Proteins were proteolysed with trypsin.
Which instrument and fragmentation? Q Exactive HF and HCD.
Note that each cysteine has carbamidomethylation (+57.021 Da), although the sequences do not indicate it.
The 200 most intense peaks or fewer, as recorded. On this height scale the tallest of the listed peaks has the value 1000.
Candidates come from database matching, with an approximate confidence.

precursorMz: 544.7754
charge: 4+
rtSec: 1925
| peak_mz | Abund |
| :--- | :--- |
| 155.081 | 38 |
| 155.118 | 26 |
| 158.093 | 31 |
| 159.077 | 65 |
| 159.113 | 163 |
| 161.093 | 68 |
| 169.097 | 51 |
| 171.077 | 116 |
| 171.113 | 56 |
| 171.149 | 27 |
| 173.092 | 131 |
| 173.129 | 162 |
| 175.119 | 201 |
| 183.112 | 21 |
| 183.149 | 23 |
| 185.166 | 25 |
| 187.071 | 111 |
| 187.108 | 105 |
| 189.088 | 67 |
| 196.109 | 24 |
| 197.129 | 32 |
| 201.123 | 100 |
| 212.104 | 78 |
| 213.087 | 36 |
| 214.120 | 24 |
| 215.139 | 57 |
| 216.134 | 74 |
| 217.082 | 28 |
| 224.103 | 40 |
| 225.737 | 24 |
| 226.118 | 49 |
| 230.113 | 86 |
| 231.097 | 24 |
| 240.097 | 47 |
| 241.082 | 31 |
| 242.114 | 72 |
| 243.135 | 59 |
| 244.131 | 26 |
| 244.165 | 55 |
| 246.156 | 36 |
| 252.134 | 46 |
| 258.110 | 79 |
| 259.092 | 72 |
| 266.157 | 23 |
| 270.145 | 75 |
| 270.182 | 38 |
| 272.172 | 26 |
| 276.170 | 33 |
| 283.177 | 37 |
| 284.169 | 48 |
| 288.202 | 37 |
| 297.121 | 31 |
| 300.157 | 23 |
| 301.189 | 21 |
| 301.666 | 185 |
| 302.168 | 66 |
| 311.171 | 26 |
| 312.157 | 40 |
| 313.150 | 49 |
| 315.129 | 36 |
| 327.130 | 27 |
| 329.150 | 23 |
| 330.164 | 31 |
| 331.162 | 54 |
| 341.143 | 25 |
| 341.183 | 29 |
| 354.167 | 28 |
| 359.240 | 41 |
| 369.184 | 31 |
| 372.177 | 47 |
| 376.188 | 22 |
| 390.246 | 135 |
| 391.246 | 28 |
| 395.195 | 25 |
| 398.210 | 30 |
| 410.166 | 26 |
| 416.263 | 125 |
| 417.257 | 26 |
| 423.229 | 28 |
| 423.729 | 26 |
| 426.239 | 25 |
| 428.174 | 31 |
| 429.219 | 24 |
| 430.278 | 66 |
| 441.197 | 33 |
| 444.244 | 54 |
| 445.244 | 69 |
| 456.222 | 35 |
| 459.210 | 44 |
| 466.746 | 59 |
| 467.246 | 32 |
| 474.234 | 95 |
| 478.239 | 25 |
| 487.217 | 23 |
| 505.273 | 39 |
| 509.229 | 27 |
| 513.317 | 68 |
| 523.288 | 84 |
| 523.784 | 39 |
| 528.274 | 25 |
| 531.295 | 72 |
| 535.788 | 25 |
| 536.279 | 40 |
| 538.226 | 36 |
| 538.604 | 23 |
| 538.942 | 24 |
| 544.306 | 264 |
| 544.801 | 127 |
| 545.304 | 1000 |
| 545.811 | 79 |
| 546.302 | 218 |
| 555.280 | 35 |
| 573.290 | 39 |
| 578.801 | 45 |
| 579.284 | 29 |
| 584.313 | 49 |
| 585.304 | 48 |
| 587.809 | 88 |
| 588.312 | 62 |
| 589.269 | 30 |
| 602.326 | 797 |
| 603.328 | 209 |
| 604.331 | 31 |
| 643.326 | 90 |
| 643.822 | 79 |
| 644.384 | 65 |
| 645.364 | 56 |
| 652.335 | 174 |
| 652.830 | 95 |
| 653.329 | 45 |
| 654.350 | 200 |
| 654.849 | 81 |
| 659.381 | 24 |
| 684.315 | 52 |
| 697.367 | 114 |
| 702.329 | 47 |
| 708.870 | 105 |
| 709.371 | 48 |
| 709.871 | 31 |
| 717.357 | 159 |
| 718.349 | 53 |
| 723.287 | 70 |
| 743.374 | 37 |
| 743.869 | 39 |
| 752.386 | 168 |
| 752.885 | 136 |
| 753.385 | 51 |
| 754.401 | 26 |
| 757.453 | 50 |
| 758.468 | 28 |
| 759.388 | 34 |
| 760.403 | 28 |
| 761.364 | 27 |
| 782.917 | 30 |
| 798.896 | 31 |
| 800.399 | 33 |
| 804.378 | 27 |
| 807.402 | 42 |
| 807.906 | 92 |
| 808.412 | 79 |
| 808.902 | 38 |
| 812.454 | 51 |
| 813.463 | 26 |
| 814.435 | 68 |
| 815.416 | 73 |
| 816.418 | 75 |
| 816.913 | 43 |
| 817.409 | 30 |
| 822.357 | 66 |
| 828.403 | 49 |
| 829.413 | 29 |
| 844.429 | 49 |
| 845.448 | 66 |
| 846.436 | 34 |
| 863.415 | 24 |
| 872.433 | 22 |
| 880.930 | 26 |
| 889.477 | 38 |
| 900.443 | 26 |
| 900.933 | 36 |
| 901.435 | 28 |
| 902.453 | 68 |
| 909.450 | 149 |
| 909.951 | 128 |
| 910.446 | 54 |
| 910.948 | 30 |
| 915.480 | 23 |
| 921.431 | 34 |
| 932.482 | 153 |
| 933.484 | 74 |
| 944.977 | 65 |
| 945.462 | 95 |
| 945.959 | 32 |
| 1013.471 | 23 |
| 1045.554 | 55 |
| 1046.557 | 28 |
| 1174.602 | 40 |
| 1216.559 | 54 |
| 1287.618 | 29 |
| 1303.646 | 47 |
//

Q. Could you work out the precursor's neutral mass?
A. 2175.072 Da, the result of (m/z minus 1.00728) times 4.

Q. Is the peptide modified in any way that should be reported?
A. No.

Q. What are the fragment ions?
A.
390.246: y3+ +RSK
505.273: y4+ +D
169.097: y4+++
602.326: y5+ +P
301.666: y5++
717.357: y6+ +D
845.448: y7+ +K
423.229: y7++
932.482: y8+ +S
466.746: y8++
1045.554: y9+ +L
523.288: y9++
1174.602: y10+ +E
587.809: y10++
1303.646: y11+ +E
652.335: y11++
708.870: y12++ +L
752.386: y13++ +S
816.418: y14++ +Q
880.930: y15++ +E
909.450: y16++ +G
944.977: y17++ +A
187.108: b2+ +VS
216.134: y2-H2O+
244.131: y4-H2O++
584.313: y5-H2O+
585.304: y5-NH3+
578.801: y10-H2O++
643.326: y11-H2O++
743.374: y13-H2O++
743.869: y13-NH3++
807.402: y14-H2O++
807.906: y14-NH3++
872.433: y15-NH3++
900.443: y16-H2O++
900.933: y16-NH3++
270.145: b3-H2O+
341.183: b4-H2O+
398.210: b5-H2O+
159.113: a2+
155.081: internal TA-H2O
159.077: internal GE-CO
161.093: internal ST-CO
171.077: internal ST-H2O
173.092: internal TA
173.129: internal SL-CO
183.112: internal SL-H2O
187.071: internal GE
189.088: internal ST
201.123: internal SL
212.104: internal TAG-H2O
213.087: internal DP
215.139: internal LE-CO
230.113: internal TAG
231.097: internal EE-CO
240.097: internal EQ-H2O
241.082: internal EE-H2O
243.135: internal LE
258.110: internal EQ
259.092: internal EE
297.121: internal GEQ-H2O
312.157: internal SLE-H2O
313.150: internal SKD-H2O
315.129: internal GEQ
330.164: internal SLE
331.162: internal SKD
354.167: internal LEE-H2O
372.177: internal LEE
444.244: internal LSKD
456.222: internal PDRS
459.210: internal SLEE
302.168: y5++ iso1
391.246: y3+ iso1
423.729: y7++ iso1
467.246: y8++ iso1
588.312: y10++ iso1
603.328: y5+ iso1
604.331: y5+ iso2
643.822: y11-H2O++ iso1
709.371: y12++ iso1
709.871: y12++ iso2
752.885: y13++ iso1
753.385: y13++ iso2
808.412: y14-NH3++ iso1
816.913: y14++ iso1
817.409: y14++ iso2
901.435: y16-NH3++ iso1
909.951: y16++ iso1
910.446: y16++ iso2
910.948: y16++ iso3
933.484: y8+ iso1
1046.557: y9+ iso1

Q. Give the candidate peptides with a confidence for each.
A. VSTAGEQSLEELSKDPDRSK (prob. 0.99)

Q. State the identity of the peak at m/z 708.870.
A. The signal at m/z 708.870 corresponds to y12++, namely the last 12 residues (LEELSKDPDRSK), charge 2+.

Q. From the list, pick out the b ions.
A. b2.